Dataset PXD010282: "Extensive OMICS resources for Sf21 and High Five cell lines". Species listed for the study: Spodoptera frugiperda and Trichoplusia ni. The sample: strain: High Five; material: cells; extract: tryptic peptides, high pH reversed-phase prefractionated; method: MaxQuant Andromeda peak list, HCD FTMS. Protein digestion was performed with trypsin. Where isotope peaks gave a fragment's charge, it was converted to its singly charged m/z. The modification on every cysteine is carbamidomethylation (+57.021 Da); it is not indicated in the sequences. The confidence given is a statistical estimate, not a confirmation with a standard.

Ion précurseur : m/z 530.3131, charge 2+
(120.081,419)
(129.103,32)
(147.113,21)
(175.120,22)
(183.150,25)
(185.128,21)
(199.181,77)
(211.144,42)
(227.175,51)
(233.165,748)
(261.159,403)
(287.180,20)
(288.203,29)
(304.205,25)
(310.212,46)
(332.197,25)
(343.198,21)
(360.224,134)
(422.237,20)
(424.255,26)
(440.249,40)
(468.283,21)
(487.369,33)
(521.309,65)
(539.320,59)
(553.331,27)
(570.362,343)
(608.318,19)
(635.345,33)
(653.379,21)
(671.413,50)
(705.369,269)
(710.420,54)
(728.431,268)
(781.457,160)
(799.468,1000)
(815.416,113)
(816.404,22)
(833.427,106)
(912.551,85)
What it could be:
#1 FLAGTPIVNK: 0.99
Formula: C50H82N12O13
Precursor error: -0.7 ppm
Cleavages seen: 8 of 9
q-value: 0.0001
Protein match: Uncharacterized protein LOC113495595 isoform X1 (LOC113495595, A0A7E5VPD6)
Residues: 143-152
Observed mass: 1058.612 Da
Peak labels: 147.113 (y1) | 360.224 (y3) | 570.362 (y5) | 671.413 (y6) | 728.431 (y7) | 912.551 (y9) | 261.159 (b2) | 332.197 (b3) | 799.468 (b8) | 129.103 (y1-H2O) | 343.198 (y3-NH3) | 553.331 (y5-NH3) | 710.420 (y7-H2O) | 781.457 (b8-H2O) | 233.165 (a2) | 304.205 (a3) | 521.309 (p-H2O++) | 183.150 (PI-CO internal) | 185.128 (LA internal) | 211.144 (PI internal) | 310.212 (PIV internal) | 424.255 (PIVN internal) | 120.081 (imm(F))